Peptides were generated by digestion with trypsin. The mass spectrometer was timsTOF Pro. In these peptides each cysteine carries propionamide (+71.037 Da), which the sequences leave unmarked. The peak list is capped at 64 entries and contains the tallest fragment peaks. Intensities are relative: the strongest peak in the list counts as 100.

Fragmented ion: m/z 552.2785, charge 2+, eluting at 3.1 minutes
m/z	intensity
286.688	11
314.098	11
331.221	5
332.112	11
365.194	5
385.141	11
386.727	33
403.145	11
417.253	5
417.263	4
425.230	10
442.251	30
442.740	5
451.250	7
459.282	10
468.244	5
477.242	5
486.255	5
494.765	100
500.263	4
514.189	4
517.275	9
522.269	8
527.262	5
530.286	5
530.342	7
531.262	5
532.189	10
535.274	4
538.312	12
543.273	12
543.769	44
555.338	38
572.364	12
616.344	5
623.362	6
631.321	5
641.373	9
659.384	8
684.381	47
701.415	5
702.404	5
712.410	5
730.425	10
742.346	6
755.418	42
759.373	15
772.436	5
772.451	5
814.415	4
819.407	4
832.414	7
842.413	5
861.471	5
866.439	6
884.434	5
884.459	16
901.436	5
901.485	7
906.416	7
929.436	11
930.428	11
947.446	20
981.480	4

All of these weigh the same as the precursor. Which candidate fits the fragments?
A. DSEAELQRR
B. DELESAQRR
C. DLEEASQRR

Option: A; peptide: DSEAELQRR.

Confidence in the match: confident, 99%
Peaks accounted for: 286.688 (y4²⁺); 314.098 (b3-H2O); 331.221 (y2); 332.112 (b3); 385.141 (b4-H2O); 386.727 (y6²⁺); 403.145 (b4); 442.251 (y3-NH3); 442.740 (y7-NH3²⁺); 451.250 (y7²⁺); 459.282 (y3); 486.255 (y8-NH3²⁺); 494.765 (y8²⁺); 532.189 (b5); 543.273 (precursor-H2O²⁺); 543.769 (precursor-NH3²⁺); 555.338 (y4-NH3); 572.364 (y4); 684.381 (y5-NH3); 701.415 (y5); 755.418 (y6-NH3); 772.436 (y6); 884.459 (y7-NH3); 901.436 (a8); 901.485 (y7); 929.436 (b8)